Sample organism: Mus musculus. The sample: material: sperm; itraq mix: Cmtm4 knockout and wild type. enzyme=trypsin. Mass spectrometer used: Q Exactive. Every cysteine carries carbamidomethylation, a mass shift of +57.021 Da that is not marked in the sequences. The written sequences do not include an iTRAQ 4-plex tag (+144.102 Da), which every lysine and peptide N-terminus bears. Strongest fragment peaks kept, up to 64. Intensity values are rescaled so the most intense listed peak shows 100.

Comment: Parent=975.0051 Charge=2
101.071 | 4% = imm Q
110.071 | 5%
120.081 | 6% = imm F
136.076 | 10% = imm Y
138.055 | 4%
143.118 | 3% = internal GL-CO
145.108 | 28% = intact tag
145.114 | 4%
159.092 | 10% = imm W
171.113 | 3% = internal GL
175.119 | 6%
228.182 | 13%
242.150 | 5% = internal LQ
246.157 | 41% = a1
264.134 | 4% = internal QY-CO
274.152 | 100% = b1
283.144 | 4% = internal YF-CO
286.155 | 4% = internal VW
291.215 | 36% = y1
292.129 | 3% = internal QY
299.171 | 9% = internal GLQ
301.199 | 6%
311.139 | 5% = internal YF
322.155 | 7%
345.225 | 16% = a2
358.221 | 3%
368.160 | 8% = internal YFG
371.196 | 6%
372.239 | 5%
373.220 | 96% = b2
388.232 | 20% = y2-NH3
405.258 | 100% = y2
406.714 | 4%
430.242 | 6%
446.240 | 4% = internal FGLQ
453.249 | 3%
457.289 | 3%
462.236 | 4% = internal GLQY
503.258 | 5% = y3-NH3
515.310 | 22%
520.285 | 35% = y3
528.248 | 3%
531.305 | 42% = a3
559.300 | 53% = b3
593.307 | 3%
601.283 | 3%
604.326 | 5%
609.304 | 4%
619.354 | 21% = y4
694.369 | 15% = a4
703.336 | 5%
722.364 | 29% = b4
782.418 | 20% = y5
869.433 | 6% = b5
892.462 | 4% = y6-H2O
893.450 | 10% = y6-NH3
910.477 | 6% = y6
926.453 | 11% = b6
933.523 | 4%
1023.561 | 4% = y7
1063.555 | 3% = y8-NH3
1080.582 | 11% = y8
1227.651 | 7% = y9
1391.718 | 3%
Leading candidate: EVWYFGLQYVDNK
Confidence in the match: confident
Alternative assignments: none found
PTMs: only the fixed ones
Elemental formula: C88[13C]6H133N19[15N]2O24
Theoretical neutral mass: 1947.9974 Da
Error: -0.9 ppm
Explained intensity: 86%
Bonds covered: 12 of 12
Taxon: Mus musculus
Order not shown by the fragments: none